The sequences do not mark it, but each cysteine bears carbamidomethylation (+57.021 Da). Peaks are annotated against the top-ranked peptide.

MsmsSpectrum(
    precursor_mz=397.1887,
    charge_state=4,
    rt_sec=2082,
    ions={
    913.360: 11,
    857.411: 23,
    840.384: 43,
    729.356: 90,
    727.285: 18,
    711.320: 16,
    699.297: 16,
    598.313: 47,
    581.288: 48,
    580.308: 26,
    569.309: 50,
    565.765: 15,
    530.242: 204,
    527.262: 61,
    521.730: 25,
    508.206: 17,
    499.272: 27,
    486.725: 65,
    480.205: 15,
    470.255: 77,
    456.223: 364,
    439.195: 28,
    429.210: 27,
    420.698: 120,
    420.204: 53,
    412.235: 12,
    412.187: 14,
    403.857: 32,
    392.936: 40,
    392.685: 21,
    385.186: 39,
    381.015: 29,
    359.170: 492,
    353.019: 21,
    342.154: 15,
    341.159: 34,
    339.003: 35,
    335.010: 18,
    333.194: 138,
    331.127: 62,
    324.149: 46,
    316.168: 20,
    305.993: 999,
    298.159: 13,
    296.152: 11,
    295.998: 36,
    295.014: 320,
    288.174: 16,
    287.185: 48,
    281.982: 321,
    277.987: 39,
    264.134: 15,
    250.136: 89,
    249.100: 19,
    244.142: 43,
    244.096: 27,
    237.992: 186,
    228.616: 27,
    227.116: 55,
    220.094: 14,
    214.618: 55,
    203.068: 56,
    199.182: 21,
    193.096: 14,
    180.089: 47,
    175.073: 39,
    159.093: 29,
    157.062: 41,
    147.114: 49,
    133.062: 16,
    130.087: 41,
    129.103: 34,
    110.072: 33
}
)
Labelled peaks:
mz,ion
110.072,imm H
129.103,y1-H2O
130.087,y1-NH3
147.114,y1
159.093,imm W
175.073,internal SD-CO
180.089,b3^2
203.068,internal SD
227.116,b2-NH3
228.616,b4^2
244.096,internal DQ
244.142,b2
264.134,b5^2
296.152,internal HW-CO
316.168,y2-NH3
324.149,internal HW
331.127,internal SDQ
333.194,y2
341.159,b3-H2O
359.170,b3
392.685,p-H2O^4
420.698,y6-NH3^2
429.210,y6^2
439.195,b4-NH3
456.223,b4
470.255,y3
486.725,y7^2
521.730,y8-NH3^2
527.262,b5
530.242,y8^2
565.765,y9^2
581.288,y4-NH3
598.313,y4
729.356,y5
840.384,y6-NH3
857.411,y6
Shortlist: {"SRDPASDQMQHWK": 0.99}
Modified residues: none
Calculated mass: 1584.7103 Da
Precursor mass error: +9.7 ppm
Intensity explained: 48%
Cleavages seen: 11 of 12
Species: Homo sapiens
Neutral mass: 1584.726 Da
Order not fixed by the main ion series: S1-R2

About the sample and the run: The material is from Homo sapiens. Fragmented by HCD.